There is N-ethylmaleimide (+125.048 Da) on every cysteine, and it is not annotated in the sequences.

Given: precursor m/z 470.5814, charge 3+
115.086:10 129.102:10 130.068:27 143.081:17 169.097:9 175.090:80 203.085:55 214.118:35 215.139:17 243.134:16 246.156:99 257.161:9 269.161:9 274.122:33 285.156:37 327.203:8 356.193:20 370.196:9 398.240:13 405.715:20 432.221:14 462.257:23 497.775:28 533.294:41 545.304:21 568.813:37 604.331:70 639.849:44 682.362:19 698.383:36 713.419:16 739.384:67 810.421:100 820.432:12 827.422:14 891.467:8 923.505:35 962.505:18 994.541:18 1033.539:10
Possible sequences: {"MAAAAAIAGHLADAR": "near certain"}
PTMs: none; Elemental formula: C59H100N20O18S; Mass error: -1.5 ppm; Cleavages seen: 12 of 14; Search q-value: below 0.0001; Observed mass: 1408.722 Da; Specificity: one end was not made by the enzyme
Peak annotations:
115.086 10 internal AA-CO
129.102 10 ?
130.068 27 ?
143.081 17 internal AA
169.097 9 ?
175.090 80 a2+
203.085 55 b2+
214.118 35 internal AAA
215.139 17 ?
243.134 16 ?
246.156 99 y2+
257.161 9 ?
269.161 9 ?
274.122 33 b3+
285.156 37 internal AAAA
327.203 8 internal AAAI
356.193 20 ?
370.196 9 y7++
398.240 13 ?
405.715 20 y8++
432.221 14 y4+
462.257 23 y9++
497.775 28 y10++
533.294 41 y11++
545.304 21 y5+
568.813 37 y12++
604.331 70 y13++
639.849 44 y14++
682.362 19 y6+
698.383 36 ?
713.419 16 ?
739.384 67 y7+
810.421 100 y8+
820.432 12 ?
827.422 14 ?
891.467 8 ?
923.505 35 y9+
962.505 18 ?
994.541 18 y10+
1033.539 10 ?

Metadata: Species listed for the study: Yarrowia lipolytica and Rhodotorula toruloides. Experimental condition: strain: IFO0880; material: cells; method: label-free data-dependent acquisition, Orbitrap Fusion Lumos. The digest was prepared with trypsin. Peptide fragmentation: HCD.